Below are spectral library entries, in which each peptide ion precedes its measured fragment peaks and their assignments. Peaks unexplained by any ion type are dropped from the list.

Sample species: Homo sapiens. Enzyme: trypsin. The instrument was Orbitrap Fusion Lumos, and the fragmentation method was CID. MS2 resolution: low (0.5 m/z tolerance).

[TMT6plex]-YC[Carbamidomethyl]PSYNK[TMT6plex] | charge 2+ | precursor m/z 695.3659
365.3;103 a1
376.3;107 y1
393.3;314 b1
473.4;43 y2-NH3
490.4;178 y2
499.3;36 y6²⁺
525.4;228 a2
553.4;578 b2
653.5;83 y3
686.6;323 precursor-H2O²⁺
737.4;57 b4
740.5;135 y4
837.6;1000 y5
838.6;51 y5 iso1
872.5;31 a5
882.6;32 b5-H2O
900.5;71 b5
980.5;37 y6-NH3
997.6;532 y6
1014.5;89 b6
1015.5;48 b6 iso1
ID confidence: almost certain, 99%

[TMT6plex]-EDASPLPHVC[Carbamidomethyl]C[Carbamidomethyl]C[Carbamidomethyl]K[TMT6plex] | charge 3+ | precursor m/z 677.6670
359.2;40 b1
376.3;67 y1
428.7;44 y4²⁺
470.4;56 b7²⁺
474.3;192 b2
475.3;43 b2 iso1
478.3;41 y5²⁺
536.4;94 y2
538.9;685 b8²⁺
546.8;63 y6²⁺
588.4;232 b9²⁺
595.4;1000 y7²⁺
614.4;119 b4-H2O
632.4;183 b4
643.0;186 y8-H2O²⁺
651.9;60 y8²⁺
668.7;156 b10²⁺
696.4;162 y3
700.4;68 y9²⁺
729.4;36 b5
748.4;37 b11²⁺
779.5;190 y11²⁺
837.0;51 y12²⁺
842.6;893 b6
843.6;151 b6 iso1
856.4;764 y4
857.4;82 y4 iso1
955.5;443 y5
956.6;53 y5 iso1
1076.6;83 b8
1092.6;72 y6
1189.6;115 y7
ID confidence: almost certain, 99%

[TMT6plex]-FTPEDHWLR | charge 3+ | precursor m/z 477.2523
175.1;158 y1
288.2;149 y2
306.3;480 y4²⁺
354.8;107 y5-H2O²⁺
363.8;583 y5²⁺
377.3;147 b1
450.3;98 a2
469.8;42 b6-H2O²⁺
471.3;1000 precursor-H2O³⁺
474.4;51 y3
527.5;65 y8²⁺
571.8;109 b7²⁺
611.4;157 y4
704.5;387 b4
726.4;144 y5
819.5;432 b5
820.5;35 b5 iso1
ID confidence: almost certain, 99%

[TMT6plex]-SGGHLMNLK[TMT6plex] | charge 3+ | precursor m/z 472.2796
284.7;598 b4²⁺
341.3;1000 b5²⁺
367.8;37 y4²⁺
376.3;471 y1
377.3;32 y1 iso1
406.8;421 b6²⁺
424.3;59 y5²⁺
431.3;121 b3
463.7;528 b7²⁺
466.6;855 precursor-H2O³⁺
489.4;259 y2
490.4;25 y2 iso1
520.4;370 b8²⁺
568.4;552 b4
569.3;37 b4 iso1
586.4;72 y3-NH3
603.5;741 y3
604.4;61 y3 iso1
681.4;87 b5
734.5;427 y4
735.5;53 y4 iso1
847.6;44 y5
ID confidence: almost certain, 99%